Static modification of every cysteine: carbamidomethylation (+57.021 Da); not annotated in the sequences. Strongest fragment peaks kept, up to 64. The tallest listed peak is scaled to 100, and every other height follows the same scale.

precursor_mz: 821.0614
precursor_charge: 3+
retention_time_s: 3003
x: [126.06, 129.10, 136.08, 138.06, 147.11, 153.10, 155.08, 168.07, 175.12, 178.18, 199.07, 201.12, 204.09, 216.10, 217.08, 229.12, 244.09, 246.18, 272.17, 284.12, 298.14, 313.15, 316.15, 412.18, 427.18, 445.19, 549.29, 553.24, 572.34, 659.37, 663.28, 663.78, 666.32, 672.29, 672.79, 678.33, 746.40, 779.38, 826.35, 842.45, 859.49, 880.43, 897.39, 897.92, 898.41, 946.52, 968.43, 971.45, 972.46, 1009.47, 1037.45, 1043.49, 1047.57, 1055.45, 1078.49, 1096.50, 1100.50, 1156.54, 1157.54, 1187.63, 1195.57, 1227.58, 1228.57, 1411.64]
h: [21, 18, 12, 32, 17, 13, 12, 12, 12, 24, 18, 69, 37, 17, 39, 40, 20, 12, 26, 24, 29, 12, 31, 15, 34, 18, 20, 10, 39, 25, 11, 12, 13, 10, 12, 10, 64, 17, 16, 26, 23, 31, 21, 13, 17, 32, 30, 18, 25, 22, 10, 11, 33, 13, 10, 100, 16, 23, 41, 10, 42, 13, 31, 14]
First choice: DSVNHLCAASSNSATSISSPSQLK
Certainty: 99%
Mods: only the fixed ones
Molecular formula: C99H165N31O40S
Calculated mass: 2460.1551 Da
Intensity explained: 30%
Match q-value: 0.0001
Residues the ladder does not order: D1-H5, S11-S13, P20-L23
Fragment ions:
  129.10 y1-H2O
  147.11 y1
  284.12 b3-H2O
  313.15 int PSQ
  553.24 b5
  572.34 y5
  659.37 y6
  663.28 b13-H2O²⁺
  663.78 b13-NH3²⁺
  666.32 b6
  672.29 b13²⁺
  672.79 b13²⁺+i
  746.40 y7
  826.35 b7
  859.49 y8
  897.39 b8
  946.52 y9
  968.43 b9
  1047.57 y10
  1055.45 b10
  1187.63 y12-H2O

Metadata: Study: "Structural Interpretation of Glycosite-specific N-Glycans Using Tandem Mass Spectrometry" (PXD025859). Sample conditions: organism: Mus musculus; material: brain; treatment: hexosaminidase. Proteins were subjected to digestion with trypsin. Measured on Orbitrap Fusion Lumos (HCD).